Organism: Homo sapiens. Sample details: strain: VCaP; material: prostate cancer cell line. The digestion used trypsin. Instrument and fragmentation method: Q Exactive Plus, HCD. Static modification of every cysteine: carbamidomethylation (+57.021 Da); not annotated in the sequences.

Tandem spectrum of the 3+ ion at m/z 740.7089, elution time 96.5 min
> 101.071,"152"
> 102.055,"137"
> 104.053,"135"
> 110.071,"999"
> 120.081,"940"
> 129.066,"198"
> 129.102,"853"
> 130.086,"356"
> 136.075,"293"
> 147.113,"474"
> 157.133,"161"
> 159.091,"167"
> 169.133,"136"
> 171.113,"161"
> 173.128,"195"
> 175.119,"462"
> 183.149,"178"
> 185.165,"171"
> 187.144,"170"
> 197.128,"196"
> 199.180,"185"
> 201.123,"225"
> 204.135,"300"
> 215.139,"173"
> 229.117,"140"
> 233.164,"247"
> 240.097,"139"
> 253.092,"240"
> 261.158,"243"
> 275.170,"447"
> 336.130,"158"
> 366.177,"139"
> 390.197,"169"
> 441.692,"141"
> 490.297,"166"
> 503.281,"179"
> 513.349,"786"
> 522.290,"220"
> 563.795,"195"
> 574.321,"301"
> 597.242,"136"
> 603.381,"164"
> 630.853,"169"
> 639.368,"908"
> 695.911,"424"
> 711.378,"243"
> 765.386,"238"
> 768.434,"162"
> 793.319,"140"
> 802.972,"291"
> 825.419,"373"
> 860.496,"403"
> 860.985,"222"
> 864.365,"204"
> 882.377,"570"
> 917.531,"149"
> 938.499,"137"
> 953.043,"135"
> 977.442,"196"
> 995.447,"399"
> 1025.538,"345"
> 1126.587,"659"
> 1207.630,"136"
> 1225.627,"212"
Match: ECHGLVDALVTSINHALDAGK
Conf.: 99%
Modified residues: only the fixed ones | Formula: C94H154N28O32S | Precursor error: +2.0 ppm | Bond coverage: 14 of 20 | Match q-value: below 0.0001 | From protein: Plakophilin-3 (PKP3, Q9Y446) | Protein positions: 498-518 | Species: Homo sapiens | Stretches of unproven order: E1-L5, V6-A8
Peak identities:
> 101.071,"152" ?
> 102.055,"137" a1
> 104.053,"135" ?
> 110.071,"999" H immonium
> 120.081,"940" ?
> 129.066,"198" ?
> 129.102,"853" y1-H2O
> 130.086,"356" y1-NH3
> 136.075,"293" ?
> 147.113,"474" y1
> 157.133,"161" ?
> 159.091,"167" ?
> 169.133,"136" ?
> 171.113,"161" ?
> 173.128,"195" ?
> 175.119,"462" ?
> 183.149,"178" ?
> 185.165,"171" ?
> 187.144,"170" ?
> 197.128,"196" ?
> 199.180,"185" ?
> 201.123,"225" ?
> 204.135,"300" y2
> 215.139,"173" ?
> 229.117,"140" ?
> 233.164,"247" ?
> 240.097,"139" ?
> 253.092,"240" ?
> 261.158,"243" ?
> 275.170,"447" y3
> 336.130,"158" ?
> 366.177,"139" ?
> 390.197,"169" y4
> 441.692,"141" b8(2+)
> 490.297,"166" ?
> 503.281,"179" y5
> 513.349,"786" ?
> 522.290,"220" ?
> 563.795,"195" y11(2+)
> 574.321,"301" y6
> 597.242,"136" b5
> 603.381,"164" ?
> 630.853,"169" ?
> 639.368,"908" ?
> 695.911,"424" ?
> 711.378,"243" y7
> 765.386,"238" ?
> 768.434,"162" ?
> 793.319,"140" b7-H2O
> 802.972,"291" ?
> 825.419,"373" y8
> 860.496,"403" ?
> 860.985,"222" ?
> 864.365,"204" b8-H2O
> 882.377,"570" b8
> 917.531,"149" ?
> 938.499,"137" y9
> 953.043,"135" ?
> 977.442,"196" b9-H2O
> 995.447,"399" b9
> 1025.538,"345" y10
> 1126.587,"659" y11
> 1207.630,"136" y12-H2O
> 1225.627,"212" ?